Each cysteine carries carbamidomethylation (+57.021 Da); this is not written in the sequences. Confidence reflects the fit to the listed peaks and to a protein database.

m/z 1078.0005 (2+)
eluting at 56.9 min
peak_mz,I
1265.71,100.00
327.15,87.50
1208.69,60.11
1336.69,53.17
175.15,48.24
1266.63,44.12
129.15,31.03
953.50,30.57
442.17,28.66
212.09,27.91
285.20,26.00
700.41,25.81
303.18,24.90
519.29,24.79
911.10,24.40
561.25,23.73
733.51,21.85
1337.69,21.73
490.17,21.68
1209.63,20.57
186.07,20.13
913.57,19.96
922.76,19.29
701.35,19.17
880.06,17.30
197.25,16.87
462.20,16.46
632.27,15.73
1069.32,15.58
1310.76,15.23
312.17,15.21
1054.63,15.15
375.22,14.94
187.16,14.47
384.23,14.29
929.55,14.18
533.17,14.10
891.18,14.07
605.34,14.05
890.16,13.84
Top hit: ITDPNDYAGPGTGYTLSEQR - 99%
Modifications: none
Chemical formula: C92H139N25O35
Calculated mass: 2153.9865 Da
Share of listed intensity explained: 55%
Observed mass: 2153.986 Da
Residues whose order the peaks leave open: I1-D3, P4-Y7, P10-G11, G13-Y14, S17-E18
Ion assignments: 175.15 (y1), 197.25 (b2-H2O), 285.20 (y2-H2O), 303.18 (y2), 312.17 (b3-H2O), 519.29 (y4), 632.27 (y5), 733.51 (y6), 913.57 (y17^2+), 929.55 (b9-H2O), 953.50 (y8), 1054.63 (y9), 1069.32 (prec-H2O^2+), 1208.69 (y11), 1209.63 (y11 isotope), 1265.71 (y12), 1266.63 (y12 isotope), 1336.69 (y13), 1337.69 (y13 isotope)

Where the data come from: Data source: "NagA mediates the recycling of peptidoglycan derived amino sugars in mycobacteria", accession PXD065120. Organism(s): Mycolicibacterium smegmatis. The sample: material: whole cells; medium: Middlebrook 7H9; time: mid-exponential phase (OD600 0.8); genotype: wild type. Peptides were produced with trypsin as the protease. Acquisition was done on Orbitrap Fusion. Fragment m/z values are accurate only to about 0.5.